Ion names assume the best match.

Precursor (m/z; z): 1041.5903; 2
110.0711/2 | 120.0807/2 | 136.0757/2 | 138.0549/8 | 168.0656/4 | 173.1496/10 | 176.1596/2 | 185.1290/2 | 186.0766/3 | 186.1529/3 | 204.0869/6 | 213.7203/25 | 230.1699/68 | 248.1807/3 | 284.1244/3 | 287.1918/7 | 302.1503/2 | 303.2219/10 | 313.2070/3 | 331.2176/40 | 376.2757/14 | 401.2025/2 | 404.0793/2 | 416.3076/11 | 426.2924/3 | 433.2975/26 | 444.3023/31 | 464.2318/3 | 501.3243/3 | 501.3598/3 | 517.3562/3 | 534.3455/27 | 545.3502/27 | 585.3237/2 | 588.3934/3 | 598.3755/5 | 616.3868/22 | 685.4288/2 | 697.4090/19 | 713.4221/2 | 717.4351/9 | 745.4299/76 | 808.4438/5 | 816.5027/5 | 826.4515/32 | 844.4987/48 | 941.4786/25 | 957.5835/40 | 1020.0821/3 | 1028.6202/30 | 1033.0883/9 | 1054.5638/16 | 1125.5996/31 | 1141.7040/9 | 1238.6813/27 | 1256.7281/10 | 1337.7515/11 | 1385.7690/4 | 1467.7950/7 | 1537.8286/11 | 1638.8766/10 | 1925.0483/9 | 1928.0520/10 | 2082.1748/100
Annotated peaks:
  2082.1748 prec
  745.4299 b5
  230.1699 cleaved tag
  844.4987 b6
  957.5835 b7
  331.2176 b1
  826.4515 y5
  1125.5996 y8
  444.3023 b2
  1028.6202 b8
  545.3502 b3
  534.3455 y3
  1238.6813 y9
  433.2975 y2
  941.4786 y6
  616.3868 b4
  697.4090 y4
  1054.5638 y7
  376.2757 y1
  1537.8286 y12
  1337.7515 y10
  416.3076 a2
  1638.8766 y13
  1256.7281 b10
  303.2219 a1
  717.4351 a5
  1141.7040 b9
  816.5027 a6
  598.3755 b4-H2O
  808.4438 y5-H2O
  1385.7690 b11
  426.2924 b2-H2O
  517.3562 a3
  588.3934 a4
  401.2025 int. TAEV
  136.0757 Y immonium
  185.1290 int. LA
Potential peptides:
#1 [TMT6plex]-TITAEVLAIDEYTGK[TMT6plex] - almost certain, 99%
Share of listed intensity explained: 86% | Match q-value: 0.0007 | Organism: Homo sapiens | Neutral mass: 2081.166 Da | Order not shown by the fragments: none

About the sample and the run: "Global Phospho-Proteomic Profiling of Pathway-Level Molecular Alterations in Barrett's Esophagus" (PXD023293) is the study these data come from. Organism: Homo sapiens. Conditions of this sample: material: esophageal biopsy; multiplexed: Barrett's esophagus, paired adjacent normal and non-Barrett's control biopsies. Proteolytic enzyme: trypsin. Instrument used: Q Exactive HF-X. Fragment peaks have been charge-reduced to 1+ wherever their charge could be determined.